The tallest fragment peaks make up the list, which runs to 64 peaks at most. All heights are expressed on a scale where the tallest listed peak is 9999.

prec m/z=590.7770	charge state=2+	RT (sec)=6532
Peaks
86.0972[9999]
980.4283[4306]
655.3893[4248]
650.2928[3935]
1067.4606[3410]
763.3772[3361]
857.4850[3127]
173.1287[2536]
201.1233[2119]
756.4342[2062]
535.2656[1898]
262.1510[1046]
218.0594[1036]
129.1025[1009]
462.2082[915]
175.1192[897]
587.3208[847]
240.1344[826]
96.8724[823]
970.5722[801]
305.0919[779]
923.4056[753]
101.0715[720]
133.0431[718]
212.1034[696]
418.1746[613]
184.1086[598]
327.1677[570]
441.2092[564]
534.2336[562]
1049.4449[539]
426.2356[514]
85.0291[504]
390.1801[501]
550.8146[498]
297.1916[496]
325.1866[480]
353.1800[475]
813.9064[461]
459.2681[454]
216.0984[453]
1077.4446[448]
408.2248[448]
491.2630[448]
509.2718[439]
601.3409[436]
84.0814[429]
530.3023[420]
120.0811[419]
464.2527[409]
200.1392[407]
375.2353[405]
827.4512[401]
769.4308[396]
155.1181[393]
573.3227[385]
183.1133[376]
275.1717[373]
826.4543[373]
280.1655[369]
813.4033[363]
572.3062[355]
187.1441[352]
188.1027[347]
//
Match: LSGC[+57.0215]LDC[+57.0215]LSR, probability 99%
Modifications: carbamidomethylation on C4 and carbamidomethylation on C7
Theoretical neutral mass: 1179.5376 Da
Error: +1.5 ppm
Intensity explained: 59%
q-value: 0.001
Neutral mass: 1179.539 Da
Stretches of unproven order: none
Ion assignments: imm(L/I) 86.10; imm(C(cam)) 133.04; a2 173.13; y1 175.12; b2-H2O 183.11; b2 201.12; internal GC[+57.0215] 218.06; b3-H2O 240.13; y2 262.15; internal SGC[+57.0215] 305.09; y3 375.24; a4 390.18; b4 418.17; y7++ 462.21; y9++ 534.23; y4 535.27; y5 650.29; y6 763.38; y7 923.41; y8 980.43; y9-H2O 1049.44; y9 1067.46

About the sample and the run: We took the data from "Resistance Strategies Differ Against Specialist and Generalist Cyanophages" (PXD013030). Experimental condition: organism: Synechococcus; treatment: cyanophage infection. Enzymatic digestion was performed using trypsin. Recorded with HCD fragmentation (instrument: Q Exactive).